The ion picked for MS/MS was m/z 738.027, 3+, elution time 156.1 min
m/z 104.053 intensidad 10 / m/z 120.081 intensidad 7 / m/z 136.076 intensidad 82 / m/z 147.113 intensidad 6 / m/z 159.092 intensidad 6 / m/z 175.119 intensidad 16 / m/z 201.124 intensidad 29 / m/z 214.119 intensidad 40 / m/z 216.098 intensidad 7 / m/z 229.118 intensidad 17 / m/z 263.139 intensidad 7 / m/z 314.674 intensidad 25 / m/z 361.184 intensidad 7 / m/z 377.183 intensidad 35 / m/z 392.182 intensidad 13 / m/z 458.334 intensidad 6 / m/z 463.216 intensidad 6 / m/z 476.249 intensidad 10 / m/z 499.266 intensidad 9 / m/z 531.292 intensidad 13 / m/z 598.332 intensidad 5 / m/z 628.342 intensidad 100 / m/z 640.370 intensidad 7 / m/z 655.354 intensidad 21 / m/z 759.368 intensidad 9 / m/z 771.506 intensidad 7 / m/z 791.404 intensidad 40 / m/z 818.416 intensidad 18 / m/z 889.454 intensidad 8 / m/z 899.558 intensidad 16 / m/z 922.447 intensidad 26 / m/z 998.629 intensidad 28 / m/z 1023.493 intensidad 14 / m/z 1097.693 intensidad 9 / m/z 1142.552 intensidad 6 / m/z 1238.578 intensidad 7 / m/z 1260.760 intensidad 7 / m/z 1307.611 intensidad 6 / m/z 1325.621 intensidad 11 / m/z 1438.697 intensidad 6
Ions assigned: y1 175.119 | y3 361.184 | y5 531.292 | y6 628.342 | y6²⁺ 314.674 | y7 791.404 | y8 922.447 | y9 1023.493 | y12 1238.578 | y13 1325.621 | y14 1438.697 | b2 229.118 | y13-H2O 1307.611 | a2 201.124 | int. GGT 216.098 | Imm-M 104.053 | Imm-F 120.081 | Imm-Y 136.076
Top hit: DLFANNVLSGGTTMYPGIADR, confident, 99%
PTMs: none; Molecular formula: C96H150N26O32S; Calculated mass: 2211.0630 Da; Matched intensity: 61%; Bonds covered: 11 of 20; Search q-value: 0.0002
Looks chimeric with: VNYVVQEAIVVIK (2+, m/z 737.44): y1 147.113 | b2 214.119 | b3 377.183 | y4 458.334 | b4 476.249 | y8 899.558 | y9 998.629 | y10 1097.693 | y11 1260.760

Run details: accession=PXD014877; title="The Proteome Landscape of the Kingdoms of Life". Conditions of this sample: organism: Gallus gallus; fraction: high-pH fraction 7. Protein cleavage by trypsin. The peptide ions were fragmented by HCD; the mass spectrometer was Q Exactive.